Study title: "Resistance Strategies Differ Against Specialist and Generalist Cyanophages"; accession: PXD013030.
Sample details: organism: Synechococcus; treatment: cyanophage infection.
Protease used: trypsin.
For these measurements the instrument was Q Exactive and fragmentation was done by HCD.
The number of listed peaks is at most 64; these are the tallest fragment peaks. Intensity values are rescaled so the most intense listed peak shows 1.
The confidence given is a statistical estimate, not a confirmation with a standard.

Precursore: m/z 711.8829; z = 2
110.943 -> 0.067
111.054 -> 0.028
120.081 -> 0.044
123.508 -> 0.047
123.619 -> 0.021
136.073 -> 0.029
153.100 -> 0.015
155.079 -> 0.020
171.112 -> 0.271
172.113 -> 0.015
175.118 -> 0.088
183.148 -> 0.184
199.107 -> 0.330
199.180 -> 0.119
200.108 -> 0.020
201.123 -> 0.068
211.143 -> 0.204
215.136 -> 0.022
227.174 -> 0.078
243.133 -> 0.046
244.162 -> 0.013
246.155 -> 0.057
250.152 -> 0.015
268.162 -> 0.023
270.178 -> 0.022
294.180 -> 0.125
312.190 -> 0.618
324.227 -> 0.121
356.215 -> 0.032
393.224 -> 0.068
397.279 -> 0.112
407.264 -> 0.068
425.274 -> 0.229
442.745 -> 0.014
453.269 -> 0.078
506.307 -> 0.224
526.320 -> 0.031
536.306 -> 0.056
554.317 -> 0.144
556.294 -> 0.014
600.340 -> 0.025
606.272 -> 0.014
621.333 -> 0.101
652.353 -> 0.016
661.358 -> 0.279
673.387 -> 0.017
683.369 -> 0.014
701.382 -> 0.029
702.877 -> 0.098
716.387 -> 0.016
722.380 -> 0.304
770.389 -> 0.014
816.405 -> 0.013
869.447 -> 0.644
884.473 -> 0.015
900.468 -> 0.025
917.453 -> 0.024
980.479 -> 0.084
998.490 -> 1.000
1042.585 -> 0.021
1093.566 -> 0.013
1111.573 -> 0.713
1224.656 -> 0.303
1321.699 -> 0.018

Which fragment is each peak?
175.12 -> y1; 246.16 -> y2; 393.22 -> y3; 506.31 -> y4; 621.33 -> y5; 722.38 -> y6; 869.45 -> y7; 998.49 -> y8; 1111.57 -> y9; 556.29 -> y9++; 1224.66 -> y10; 1321.70 -> y11; 661.36 -> y11++; 199.11 -> b2; 312.19 -> b3; 425.27 -> b4; 554.32 -> b5; 701.38 -> b6; 917.45 -> b8; 980.48 -> y8-H2O; 1093.57 -> y9-H2O; 652.35 -> y11-H2O++; 294.18 -> b3-H2O; 407.26 -> b4-H2O; 536.31 -> b5-H2O; 683.37 -> b6-H2O; 171.11 -> a2; 397.28 -> a4; 526.32 -> a5; 673.39 -> a6; 702.88 -> p-H2O++; 183.15 -> int(PL-CO); 199.18 -> int(LL-CO); 211.14 -> int(PL); 215.14 -> int(LE-CO); 227.17 -> int(LL); 243.13 -> int(LE); 324.23 -> int(PLL); 356.22 -> int(LLE); 453.27 -> int(PLLE); 600.34 -> int(PLLEF); 120.08 -> immonium F; 172.11 -> a2 isotope; 200.11 -> b2 isotope

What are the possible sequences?
TPLLEFTDLFAR (confidence 0.99)